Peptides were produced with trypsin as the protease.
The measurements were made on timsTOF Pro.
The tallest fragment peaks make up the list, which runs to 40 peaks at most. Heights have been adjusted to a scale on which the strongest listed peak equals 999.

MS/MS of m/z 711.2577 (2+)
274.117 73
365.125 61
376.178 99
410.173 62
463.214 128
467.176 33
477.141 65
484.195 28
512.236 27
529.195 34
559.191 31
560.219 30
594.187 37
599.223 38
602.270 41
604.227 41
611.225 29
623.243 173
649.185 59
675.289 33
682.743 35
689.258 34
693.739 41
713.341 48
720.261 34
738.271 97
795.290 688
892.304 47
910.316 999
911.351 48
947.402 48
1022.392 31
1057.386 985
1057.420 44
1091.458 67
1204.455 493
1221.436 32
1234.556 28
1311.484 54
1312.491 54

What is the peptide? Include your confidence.
GC(cam)FFDGDC(cam)SGGDK
Reliability: 0.99

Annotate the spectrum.
* 910.32 = y_9
* 1057.39 = y_10
* 795.29 = y_8
* 1204.46 = y_11
* 623.24 = y_6
* 463.21 = y_5
* 376.18 = y_4
* 738.27 = y_7
* 365.13 = b_3
* 892.30 = y_9-18
* 682.74 = y_12(2+)
* 529.20 = y_10(2+)
* 720.26 = y_7-18

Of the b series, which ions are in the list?
b3.

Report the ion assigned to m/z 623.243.
The peak at m/z 623.243 comes from y_6, that is, the last 6 residues (CSGGDK), charge 1+.

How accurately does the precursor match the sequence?
Calculated m/z 711.2585 implies an error of -1.1 ppm.